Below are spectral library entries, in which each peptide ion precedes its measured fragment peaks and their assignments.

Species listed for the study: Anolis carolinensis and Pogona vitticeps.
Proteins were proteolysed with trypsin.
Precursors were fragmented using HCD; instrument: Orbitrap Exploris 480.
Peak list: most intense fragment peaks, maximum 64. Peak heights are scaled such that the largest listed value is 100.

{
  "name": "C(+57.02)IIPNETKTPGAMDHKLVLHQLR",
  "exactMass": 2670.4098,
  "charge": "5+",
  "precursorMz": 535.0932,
  "mz": [110.072,115.087,120.081,127.087,129.103,133.044,136.076,159.092,175.121,177.103,187.146,199.182,212.104,216.098,226.108,227.176,246.129,274.123,277.163,288.203,341.147,381.907,382.246,413.712,416.263,470.255,520.275,526.280,526.798,531.697,531.891,538.973,552.285,553.321,567.567,567.809,568.061,568.311,572.064,572.303,572.819,583.343,600.334,600.585,603.328,617.314,633.871,666.400,671.337,688.372,711.393,712.373,730.064,730.724,744.438,759.425,762.417,765.480,807.944,826.415,858.471,878.569,1142.524,1489.760],
  "intensity": [12,8,27,11,54,14,28,7,12,8,9,24,12,10,10,8,100,41,11,8,13,31,15,9,16,11,8,12,14,7,11,39,10,15,9,9,16,14,44,53,18,9,13,21,8,9,9,10,13,16,10,10,11,9,9,9,30,17,30,9,11,18,9,7],
  "assignment": ["Imm-H","","","","","a1","","","y1","","","internal II-28","internal PN","","","internal II","a2","b2","y4^2","y2","internal PNE","y9^3","","","y3","","b9-18^2","","","","","y14^3","","y4","","","","","","","","","","","","","","y5","internal PNETKT","","","","y19^3","","","y13^2","y20^3","y6","y14^2","","y15^2","y7","",""]
}
ID confidence: 0.99